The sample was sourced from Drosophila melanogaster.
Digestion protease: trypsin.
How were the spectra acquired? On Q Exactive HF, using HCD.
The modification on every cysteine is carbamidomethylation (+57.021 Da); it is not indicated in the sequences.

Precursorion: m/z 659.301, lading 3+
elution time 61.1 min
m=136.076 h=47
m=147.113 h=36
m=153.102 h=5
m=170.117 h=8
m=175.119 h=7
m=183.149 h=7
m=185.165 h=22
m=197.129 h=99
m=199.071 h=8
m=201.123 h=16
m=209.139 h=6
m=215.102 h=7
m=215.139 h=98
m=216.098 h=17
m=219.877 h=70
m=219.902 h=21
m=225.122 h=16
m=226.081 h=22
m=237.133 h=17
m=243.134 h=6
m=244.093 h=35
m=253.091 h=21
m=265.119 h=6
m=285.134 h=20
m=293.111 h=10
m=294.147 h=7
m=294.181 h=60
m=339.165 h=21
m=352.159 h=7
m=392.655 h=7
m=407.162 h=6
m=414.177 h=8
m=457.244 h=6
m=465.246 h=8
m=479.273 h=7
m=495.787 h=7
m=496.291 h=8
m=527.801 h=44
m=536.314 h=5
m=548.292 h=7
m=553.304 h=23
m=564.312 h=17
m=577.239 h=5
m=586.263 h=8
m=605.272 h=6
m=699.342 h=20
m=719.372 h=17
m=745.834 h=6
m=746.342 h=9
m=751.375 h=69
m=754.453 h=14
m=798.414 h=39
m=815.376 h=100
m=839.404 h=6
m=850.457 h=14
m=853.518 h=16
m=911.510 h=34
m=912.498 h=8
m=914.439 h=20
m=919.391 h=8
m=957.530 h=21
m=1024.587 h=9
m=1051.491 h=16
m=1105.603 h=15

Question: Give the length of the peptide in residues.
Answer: 15 residues.

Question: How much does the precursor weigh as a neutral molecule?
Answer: Neutral mass = 3 × (m/z − 1.00728) = 1974.881 Da.

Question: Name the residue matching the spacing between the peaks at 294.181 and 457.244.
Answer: Subtraction gives 163.063, which matches the residue mass of tyrosine (Y) (163.063).

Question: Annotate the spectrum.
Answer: 147.113: y(1) | 294.181: y(2) | 457.244: y(3) | 815.376: y(6) | 914.439: y(7) | 1051.491: y(8) | 745.834: y(11)²⁺ | 243.134: b(2) | 751.375: y(6)-CH4SO | 225.122: b(2)-H2O | 339.165: b(3)-H2O | 215.139: a(2) | 414.177: int(EFH) | 577.239: int(YEFH) | 136.076: imm. Y | 746.342: y(11)²⁺+i

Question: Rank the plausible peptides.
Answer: EINEYEFHVPNM[Oxidation]YFK
How sure: almost certain, 99%

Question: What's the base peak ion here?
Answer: The peak at m/z 815.376 comes from y(6), that is, the last 6 residues (PNMYFK), charge 1+.

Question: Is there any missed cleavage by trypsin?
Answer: There are none.